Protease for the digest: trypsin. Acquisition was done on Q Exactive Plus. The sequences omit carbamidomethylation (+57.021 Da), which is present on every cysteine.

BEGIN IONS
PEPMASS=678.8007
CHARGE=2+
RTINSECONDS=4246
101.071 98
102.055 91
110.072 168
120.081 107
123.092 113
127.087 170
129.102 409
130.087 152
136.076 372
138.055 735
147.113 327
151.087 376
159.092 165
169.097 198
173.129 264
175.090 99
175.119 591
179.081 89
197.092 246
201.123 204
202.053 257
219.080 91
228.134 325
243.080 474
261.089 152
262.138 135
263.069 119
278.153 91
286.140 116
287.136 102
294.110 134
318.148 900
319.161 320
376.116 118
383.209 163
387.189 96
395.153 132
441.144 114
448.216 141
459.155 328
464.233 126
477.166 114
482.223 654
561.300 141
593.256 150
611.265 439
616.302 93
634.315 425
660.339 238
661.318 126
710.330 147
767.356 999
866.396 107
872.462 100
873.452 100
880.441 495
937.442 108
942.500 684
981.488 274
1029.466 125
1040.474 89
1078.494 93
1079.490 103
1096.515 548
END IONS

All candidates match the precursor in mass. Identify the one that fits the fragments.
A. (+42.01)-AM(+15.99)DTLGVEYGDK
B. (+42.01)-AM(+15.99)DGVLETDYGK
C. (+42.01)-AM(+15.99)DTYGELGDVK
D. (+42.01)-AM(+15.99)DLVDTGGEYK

Answer: A

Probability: 0.85
Interpreted peaks:
E immonium 102.06
y1-H2O 129.10
y1-NH3 130.09
Y immonium 136.08
y1 147.11
b2-CH4SO 197.09
b2-H2O 243.08
b2 261.09
y2 262.14
int(M(+15.99)D) 263.07
int(GVE) 286.14
y3 319.16
b3 376.12
int(DTLG) 387.19
b4-H2O 459.16
b4 477.17
y4 482.22
y5-H2O 593.26
y5 611.27
y6 710.33
y7 767.36
y8 880.44
y9 981.49
y10-H2O 1078.49
y10-NH3 1079.49
y10 1096.52